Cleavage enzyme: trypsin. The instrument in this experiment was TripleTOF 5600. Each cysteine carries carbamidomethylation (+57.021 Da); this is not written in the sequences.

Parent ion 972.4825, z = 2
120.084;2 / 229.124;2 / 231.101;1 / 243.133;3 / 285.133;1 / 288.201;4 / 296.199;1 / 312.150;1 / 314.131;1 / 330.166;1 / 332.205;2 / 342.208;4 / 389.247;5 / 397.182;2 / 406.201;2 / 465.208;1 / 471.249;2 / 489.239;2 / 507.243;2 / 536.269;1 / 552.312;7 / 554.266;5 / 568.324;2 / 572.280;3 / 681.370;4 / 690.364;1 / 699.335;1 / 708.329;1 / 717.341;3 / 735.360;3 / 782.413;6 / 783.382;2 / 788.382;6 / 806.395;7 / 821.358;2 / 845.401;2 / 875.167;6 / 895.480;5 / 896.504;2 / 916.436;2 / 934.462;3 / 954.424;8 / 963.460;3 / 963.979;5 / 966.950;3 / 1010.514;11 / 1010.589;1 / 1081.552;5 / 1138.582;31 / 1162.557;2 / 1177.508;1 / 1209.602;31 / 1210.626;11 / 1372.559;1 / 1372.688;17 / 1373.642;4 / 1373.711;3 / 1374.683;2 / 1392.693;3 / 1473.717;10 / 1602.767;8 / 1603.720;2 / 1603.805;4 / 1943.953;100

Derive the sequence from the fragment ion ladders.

Precursor (2+) at m/z 972.4825: neutral mass 1942.950 Da.

y series (read from the C-terminus; start 19.018, water plus a proton):
y2 288.201: +269.183 = a gap consistent with L/I + R
y3 389.247: +101.046 = T
y4 552.312: +163.065 = Y
y5 681.370: +129.058 = E
y6 782.413: +101.043 = T
y7 895.480: +113.067 = L/I
y8 1010.514: +115.034 = D
y9 1081.552: +71.038 = A
y10 1138.582: +57.030 = G
y11 1209.602: +71.020 = A
y13 1473.717: +264.115 = a gap consistent with T + Y
y14 1602.767: +129.050 = E
End of the y ladder to MH+: 341.19 = a stretch that the mass alone does not identify

b series from the N-terminal end, starting value H+ (1.007):
b2 243.133: +242.126 = a gap consistent with E + L/I, or K + N
b3 342.208: +99.075 = V
b4 471.249: +129.041 = E
b6 735.360: +264.111 = a gap consistent with T + Y
b7 806.395: +71.035 = A
b? 934.462: +128.067 = a gap consistent with Q, or A + G
b? 1162.557: +228.095 = a gap consistent with D + L/I, or E + V, or M + P, or N + N

What the steps support is {242.126}VE{264.111}AGADLTEYT{269.183}; they leave the rest open. L is written for L/I.

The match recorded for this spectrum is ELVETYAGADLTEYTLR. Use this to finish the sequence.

- EL: calculated 242.127, observed 242.126
- TY: calculated 264.111, observed 264.111
- LR: calculated 269.185, observed 269.183
Calculated mass 1942.952 Da; observed 1942.950 Da.

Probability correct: 99%
Identified fragments: 288.201 y2; 389.247 y3; 552.312 y4; 681.370 y5; 782.413 y6; 895.480 y7; 1010.514 y8; 1081.552 y9; 1138.582 y10; 1209.602 y11; 1372.688 y12; 1473.717 y13; 1602.767 y14; 243.133 b2; 342.208 b3; 471.249 b4; 735.360 b6; 806.395 b7; 934.462 b9; 1162.557 b11; 717.341 b6-H2O; 788.382 b7-H2O; 845.401 b8-H2O; 916.436 b9-H2O; 963.460 p-H2O²⁺; 963.979 p-NH3²⁺; 1943.953 p; 330.166 int. VET; 507.243 int. LTEY